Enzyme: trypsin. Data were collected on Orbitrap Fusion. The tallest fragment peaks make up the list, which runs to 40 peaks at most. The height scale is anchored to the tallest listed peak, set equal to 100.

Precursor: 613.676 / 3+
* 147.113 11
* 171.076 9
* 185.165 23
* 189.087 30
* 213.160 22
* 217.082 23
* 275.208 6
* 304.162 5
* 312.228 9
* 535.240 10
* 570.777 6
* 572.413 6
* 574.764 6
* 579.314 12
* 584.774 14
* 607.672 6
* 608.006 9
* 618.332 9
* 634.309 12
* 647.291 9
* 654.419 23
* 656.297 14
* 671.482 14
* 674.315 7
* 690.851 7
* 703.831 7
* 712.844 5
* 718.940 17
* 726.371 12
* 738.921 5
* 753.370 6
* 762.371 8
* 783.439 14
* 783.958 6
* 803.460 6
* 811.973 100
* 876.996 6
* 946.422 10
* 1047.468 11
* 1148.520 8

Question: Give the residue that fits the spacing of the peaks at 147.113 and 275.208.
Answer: The distance between the peaks is 128.095, which fits the residue mass of lysine (K), 128.095.

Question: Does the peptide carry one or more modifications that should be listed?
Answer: No, none.

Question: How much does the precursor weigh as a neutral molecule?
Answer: The calculation (m/z − 1.00728) × 3 returns 1838.006 Da.

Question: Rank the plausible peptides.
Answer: SEGEEPFRHVVIALKK
Posterior probability: 99%

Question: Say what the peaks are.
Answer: 147.113 y1 | 185.165 int. VI-CO | 189.087 a2 | 213.160 int. VI | 217.082 b2 | 275.208 y2 | 312.228 int. VVI | 535.240 b9^2 | 572.413 y5 | 584.774 b10^2 | 607.672 prec-H2O^3 | 608.006 prec-NH3^3 | 634.309 b11^2 | 654.419 y11^2 | 671.482 y6 | 690.851 b12^2 | 718.940 y12^2 | 726.371 b13^2 | 803.460 y14-NH3^2 | 811.973 y14^2

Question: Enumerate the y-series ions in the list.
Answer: y1, y2, y5, y6, y11, y12 and y14.

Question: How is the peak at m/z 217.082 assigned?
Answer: The peak at m/z 217.082 comes from b2, that is, the first 2 residues (SE), charge 1+.